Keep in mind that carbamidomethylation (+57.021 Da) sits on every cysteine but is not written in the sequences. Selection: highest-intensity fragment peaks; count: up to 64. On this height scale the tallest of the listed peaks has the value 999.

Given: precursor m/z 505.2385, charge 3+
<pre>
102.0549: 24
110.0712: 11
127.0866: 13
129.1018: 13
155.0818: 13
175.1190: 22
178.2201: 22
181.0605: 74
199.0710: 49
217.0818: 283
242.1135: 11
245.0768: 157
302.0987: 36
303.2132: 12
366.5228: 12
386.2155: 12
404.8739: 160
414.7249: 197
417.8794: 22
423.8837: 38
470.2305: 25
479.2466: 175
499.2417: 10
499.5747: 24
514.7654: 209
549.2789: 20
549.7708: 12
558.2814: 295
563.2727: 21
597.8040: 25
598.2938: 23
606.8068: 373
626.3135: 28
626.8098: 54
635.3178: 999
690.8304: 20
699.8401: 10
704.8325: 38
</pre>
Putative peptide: DEGPSAEGPQRNTR, high, 99%
Mods: none; Elemental formula: C59H96N22O25; Calculated mass: 1512.6917 Da; Explained intensity: 91%; Backbone bonds with an ion: 9 of 13; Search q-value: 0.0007; Measured neutral mass: 1512.694 Da; Order not fixed by the main ion series: P9-T13
Annotated peaks:
102.05,imm E
127.09,int GP-CO
155.08,int GP
175.12,y_1
217.08,a_2
242.11,int GPS
245.08,b_2
302.10,b_3
386.22,y_6++
404.87,y_11+++
414.72,y_7++
423.88,y_12+++
479.25,y_8++
514.77,y_9++
549.28,y_10-H2O++
549.77,y_10-NH3++
558.28,y_10++
597.80,y_11-H2O++
598.29,y_11-NH3++
606.81,y_11++
626.31,y_12-H2O++
626.81,y_12-NH3++
635.32,y_12++
690.83,y_13-H2O++
699.84,y_13++

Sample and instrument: Sample conditions: run type: standard; material: synthetic tryptic peptide pool. Setup: Orbitrap Fusion ETD, HCD. No biological sample was used; the peptides were synthesised.